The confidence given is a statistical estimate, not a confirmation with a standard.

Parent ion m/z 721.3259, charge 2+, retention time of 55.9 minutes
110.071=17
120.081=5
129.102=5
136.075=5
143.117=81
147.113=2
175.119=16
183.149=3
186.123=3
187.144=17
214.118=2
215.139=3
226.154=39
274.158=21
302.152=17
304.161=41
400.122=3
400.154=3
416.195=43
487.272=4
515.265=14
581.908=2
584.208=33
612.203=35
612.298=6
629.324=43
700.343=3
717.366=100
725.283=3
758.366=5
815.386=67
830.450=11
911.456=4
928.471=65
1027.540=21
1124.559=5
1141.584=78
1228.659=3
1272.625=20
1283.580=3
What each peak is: none made
Peptide: unassigned
Precursor neutral mass: 1440.637 Da

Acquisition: The sample is from Schistosoma mansoni. For digestion, trypsin was used. The experiment used Q Exactive HF as its mass spectrometer.